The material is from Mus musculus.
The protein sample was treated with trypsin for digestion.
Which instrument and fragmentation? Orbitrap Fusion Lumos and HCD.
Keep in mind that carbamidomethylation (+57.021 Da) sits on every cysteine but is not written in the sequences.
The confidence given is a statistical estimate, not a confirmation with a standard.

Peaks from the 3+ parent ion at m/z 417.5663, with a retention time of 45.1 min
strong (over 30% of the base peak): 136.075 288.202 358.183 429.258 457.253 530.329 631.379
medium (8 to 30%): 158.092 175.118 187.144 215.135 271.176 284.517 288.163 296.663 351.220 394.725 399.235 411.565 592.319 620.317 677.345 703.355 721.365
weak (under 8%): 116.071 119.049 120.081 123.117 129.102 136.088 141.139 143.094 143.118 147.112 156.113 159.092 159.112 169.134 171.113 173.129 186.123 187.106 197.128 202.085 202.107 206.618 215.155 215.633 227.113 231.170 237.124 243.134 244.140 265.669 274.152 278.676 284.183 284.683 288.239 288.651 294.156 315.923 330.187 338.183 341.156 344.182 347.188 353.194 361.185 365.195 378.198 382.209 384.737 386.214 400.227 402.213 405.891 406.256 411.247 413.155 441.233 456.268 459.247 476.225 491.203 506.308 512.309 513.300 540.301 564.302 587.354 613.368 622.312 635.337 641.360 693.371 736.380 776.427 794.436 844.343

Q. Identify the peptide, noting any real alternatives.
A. {"SRNVYTLEIR": "99%"}

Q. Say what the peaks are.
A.
imm. Y 136.075
y1-NH3 158.092
y1 175.118
b2-NH3 227.113
int(LE) 243.134
b2 244.140
y4++ 265.669
y2-NH3 271.176
y2 288.202
a3 330.187
b3-NH3 341.156
int(TLE) 344.182
b3 358.183
b6++ 361.185
y3-H2O 399.235
y3-NH3 400.227
precursor-H2O+++ 411.565
a4 429.258
b4 457.253
y4-NH3 513.300
y4 530.329
a5 592.319
y5-H2O 613.368
b5 620.317
y5 631.379
a6 693.371
b6-H2O 703.355
b6 721.365
y6-H2O 776.427
y6 794.436